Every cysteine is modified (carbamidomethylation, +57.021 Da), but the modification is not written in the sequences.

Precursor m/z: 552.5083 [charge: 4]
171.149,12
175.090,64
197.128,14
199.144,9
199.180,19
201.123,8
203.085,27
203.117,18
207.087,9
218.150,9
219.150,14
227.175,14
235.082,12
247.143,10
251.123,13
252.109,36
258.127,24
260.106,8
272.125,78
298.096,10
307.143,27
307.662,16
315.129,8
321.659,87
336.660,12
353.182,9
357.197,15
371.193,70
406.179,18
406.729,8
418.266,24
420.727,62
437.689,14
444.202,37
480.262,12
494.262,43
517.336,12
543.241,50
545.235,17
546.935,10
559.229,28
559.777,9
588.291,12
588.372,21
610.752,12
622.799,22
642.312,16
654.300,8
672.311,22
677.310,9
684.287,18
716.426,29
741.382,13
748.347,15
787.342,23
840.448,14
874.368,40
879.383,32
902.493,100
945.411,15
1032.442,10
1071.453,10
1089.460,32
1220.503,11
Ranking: {"HNPGHVVVFMGSASDIDHCK": "high"}
Mods: only the fixed ones
Monoisotopic mass: 2206.0048 Da
Precursor error: -0.3 ppm
Protein match: PurE domain-containing protein (NEMVEDRAFT_v1g142804, A7T273)
Protein's organism: Nematostella vectensis
Labelled peaks: 307.14 y(2), 444.20 y(3), 559.23 y(4), 672.31 y(5), 336.66 y(5)++, 787.34 y(6), 874.37 y(7), 437.69 y(7)++, 945.41 y(8), 1032.44 y(9), 1089.46 y(10), 545.24 y(10)++, 1220.50 y(11), 610.75 y(11)++, 684.29 y(12)++, 252.11 b(2), 406.18 b(4), 543.24 b(5), 272.13 b(5)++, 642.31 b(6), 321.66 b(6)++, 741.38 b(7), 371.19 b(7)++, 840.45 b(8), 420.73 b(8)++, 494.26 b(9)++, 559.78 b(10)++, 588.29 b(11)++, 654.30 y(5)-H2O, 1071.45 y(10)-H2O, 235.08 b(2)-NH3, 622.80 b(12)-H2O++, 171.15 VV-CO internal, 199.14 VV internal, 219.15 VF-CO internal, 247.14 VF internal, 298.10 HC internal

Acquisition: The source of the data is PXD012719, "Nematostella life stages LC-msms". Taxon: Nematostella vectensis. enzyme=trypsin. Run on Q Exactive, fragmented with HCD.